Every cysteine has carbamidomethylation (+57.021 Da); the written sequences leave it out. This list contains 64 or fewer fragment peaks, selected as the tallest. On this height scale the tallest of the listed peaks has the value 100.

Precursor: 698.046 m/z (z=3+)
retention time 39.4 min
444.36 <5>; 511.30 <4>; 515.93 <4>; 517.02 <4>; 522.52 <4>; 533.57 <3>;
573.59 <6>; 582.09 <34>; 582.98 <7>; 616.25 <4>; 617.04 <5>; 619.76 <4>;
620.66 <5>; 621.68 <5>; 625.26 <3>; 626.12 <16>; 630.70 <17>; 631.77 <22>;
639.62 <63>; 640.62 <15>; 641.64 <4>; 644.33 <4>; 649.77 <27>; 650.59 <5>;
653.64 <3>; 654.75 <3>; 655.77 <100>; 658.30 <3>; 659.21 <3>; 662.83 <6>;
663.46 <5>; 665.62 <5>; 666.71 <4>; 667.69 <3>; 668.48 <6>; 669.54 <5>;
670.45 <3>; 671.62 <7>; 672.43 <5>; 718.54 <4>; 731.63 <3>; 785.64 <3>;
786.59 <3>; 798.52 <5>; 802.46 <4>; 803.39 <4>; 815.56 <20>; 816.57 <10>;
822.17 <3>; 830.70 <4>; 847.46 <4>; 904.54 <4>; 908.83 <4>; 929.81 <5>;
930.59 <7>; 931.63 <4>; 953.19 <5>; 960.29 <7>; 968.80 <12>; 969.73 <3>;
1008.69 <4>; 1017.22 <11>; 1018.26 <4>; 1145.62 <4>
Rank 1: RPLRPQVVTDDNRTPEAK
Reliability: very strong, 99%
Modified residues: none; Chemical formula: C88H150N30O29; Calculated mass: 2091.1185 Da; Matched intensity: 38%; Cleavages seen: 7 of 17; Protein: Adipocyte plasma membrane-associated protein (APMAP, Q3T0E5); Position in protein: 11-28; Species: Bos taurus; Order not shown by the fragments: P2-V7, V8-D10, N12-T14, P15-E16
Fragment ions: 444.36 (y4), 815.56 (y7), 930.59 (y8), 968.80 (y17^2), 847.46 (b7), 582.09 (b10^2), 639.62 (b11^2), 626.12 (b16^3), 649.77 (b17^3), 630.70 (b11-H2O^2 or b11-NH3^2), 816.57 (y7+i), 931.63 (y8+i)

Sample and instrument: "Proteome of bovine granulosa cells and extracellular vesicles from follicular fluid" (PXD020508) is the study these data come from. Organism(s): Bos taurus. Ultracentrifugation-isolated follicular fluid EVs and granulosa cells; 80 µg protein SDS-PAGE into 10 slices, DTT/iodoacetamide, in-gel trypsin digestion; nanoLC C18 (50 cm), LTQ Orbitrap Velos, positive DDA top-20 CID. The sample: material: follicular fluid extracellular vesicles; setting: small antral follicles 3-6 mm; extract: SDS-PAGE 10 bands, in-gel trypsin digest. Protease used: trypsin. Acquired on LTQ Orbitrap Velos. Fragment masses are of low resolution, good to about 0.5 m/z.